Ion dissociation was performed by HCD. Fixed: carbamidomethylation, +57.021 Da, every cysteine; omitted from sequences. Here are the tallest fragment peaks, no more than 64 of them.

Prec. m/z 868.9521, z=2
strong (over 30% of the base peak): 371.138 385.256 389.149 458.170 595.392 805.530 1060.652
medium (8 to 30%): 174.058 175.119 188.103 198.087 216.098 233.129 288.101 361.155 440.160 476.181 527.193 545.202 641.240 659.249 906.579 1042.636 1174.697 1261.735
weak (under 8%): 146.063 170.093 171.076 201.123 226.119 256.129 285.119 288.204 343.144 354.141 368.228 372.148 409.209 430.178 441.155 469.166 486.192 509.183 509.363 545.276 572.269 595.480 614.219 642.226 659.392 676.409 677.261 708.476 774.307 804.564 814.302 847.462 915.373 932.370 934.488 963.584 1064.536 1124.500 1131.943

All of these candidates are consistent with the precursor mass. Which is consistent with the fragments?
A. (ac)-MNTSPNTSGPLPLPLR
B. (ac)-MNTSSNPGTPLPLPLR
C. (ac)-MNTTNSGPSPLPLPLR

(ac)-MNTSSNPGTPLPLPLR, labeled B. Series b and y, matched ions: 12 for A, 17 for B and 10 for C.

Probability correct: 0.99
Assigned peaks:
* 175.119 = y1+
* 288.204 = y2+
* 385.256 = y3+
* 595.392 = y5+
* 708.476 = y6+
* 805.530 = y7+
* 906.579 = y8+
* 1060.652 = y10+
* 1174.697 = y11+
* 1261.735 = y12+
* 174.058 = b1+
* 288.101 = b2+
* 389.149 = b3+
* 476.181 = b4+
* 677.261 = b6+
* 774.307 = b7+
* 932.370 = b9+
* 368.228 = y3-NH3+
* 1042.636 = y10-H2O+
* 371.138 = b3-H2O+
* 458.170 = b4-H2O+
* 545.202 = b5-H2O+
* 659.249 = b6-H2O+
* 814.302 = b8-NH3+
* 1124.500 = b11-H2O+
* 146.063 = a1+
* 361.155 = a3+
* 188.103 = int. NT-CO
* 198.087 = int. NT-H2O
* 216.098 = int. NT
* 256.129 = int. PGT